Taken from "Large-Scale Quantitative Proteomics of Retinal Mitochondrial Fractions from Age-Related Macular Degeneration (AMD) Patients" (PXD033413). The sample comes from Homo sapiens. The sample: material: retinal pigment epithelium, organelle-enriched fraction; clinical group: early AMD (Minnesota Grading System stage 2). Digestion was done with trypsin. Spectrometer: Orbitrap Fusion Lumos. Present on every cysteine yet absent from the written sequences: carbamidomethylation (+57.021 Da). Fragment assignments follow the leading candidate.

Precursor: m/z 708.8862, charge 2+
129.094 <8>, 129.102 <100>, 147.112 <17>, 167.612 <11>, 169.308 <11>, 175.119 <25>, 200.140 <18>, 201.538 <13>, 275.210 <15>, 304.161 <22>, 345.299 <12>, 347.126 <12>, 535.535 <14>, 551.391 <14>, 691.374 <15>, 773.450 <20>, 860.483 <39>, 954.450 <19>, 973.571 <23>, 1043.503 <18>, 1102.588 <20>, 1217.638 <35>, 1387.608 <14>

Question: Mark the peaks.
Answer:
* 147.112 = y1
* 275.210 = y2
* 773.450 = y7
* 860.483 = y8
* 973.571 = y9
* 1217.638 = y11
* 200.140 = b2
* 1043.503 = b10
* 129.102 = y1-H2O

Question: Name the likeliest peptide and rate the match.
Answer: AKDELSAQAEVKK
How sure: 99%

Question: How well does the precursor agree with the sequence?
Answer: The expected m/z is 708.8883, making the error -2.9 ppm.

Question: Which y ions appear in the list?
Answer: y1, y2, y7, y8, y9 and y11.

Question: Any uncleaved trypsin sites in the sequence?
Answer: 2 altogether: after K2 and K12.